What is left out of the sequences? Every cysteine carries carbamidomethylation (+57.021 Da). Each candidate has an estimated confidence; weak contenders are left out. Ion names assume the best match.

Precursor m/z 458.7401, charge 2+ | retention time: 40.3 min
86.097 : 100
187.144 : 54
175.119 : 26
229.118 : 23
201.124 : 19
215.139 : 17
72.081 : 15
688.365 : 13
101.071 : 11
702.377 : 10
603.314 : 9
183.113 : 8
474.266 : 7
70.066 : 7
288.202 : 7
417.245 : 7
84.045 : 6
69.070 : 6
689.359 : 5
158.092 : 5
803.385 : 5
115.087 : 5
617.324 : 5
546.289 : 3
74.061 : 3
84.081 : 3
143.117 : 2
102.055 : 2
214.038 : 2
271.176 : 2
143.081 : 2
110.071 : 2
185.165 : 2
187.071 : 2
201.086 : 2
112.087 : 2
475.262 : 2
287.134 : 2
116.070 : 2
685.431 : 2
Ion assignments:
175.119: y1
417.245: y3
546.289: y4
617.324: y5
688.365: y6
803.385: y7
229.118: b2
158.092: y1-NH3
287.134: y2-NH3
201.124: a2
115.087: internal AA-CO
143.081: internal AA
187.071: internal DA
201.086: internal AE
84.045: immonium E-H2O
86.097: immonium L/I
102.055: immonium E
112.087: immonium R-NH3
Call: IDAAELER (confident, 99%)
Modified residues: none
Error: -0.6 ppm
Matched intensity: 56%
Backbone bonds with an ion: 6 of 7
Precursor neutral mass: 915.466 Da

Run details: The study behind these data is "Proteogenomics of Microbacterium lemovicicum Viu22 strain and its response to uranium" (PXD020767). Origin (species): Microbacterium sp. LEw-1055. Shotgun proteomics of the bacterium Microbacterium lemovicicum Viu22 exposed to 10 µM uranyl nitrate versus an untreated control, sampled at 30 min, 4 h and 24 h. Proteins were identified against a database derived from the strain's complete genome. Sample conditions: strain: Viu22. Proteins were proteolysed with trypsin. Run on Q Exactive HF.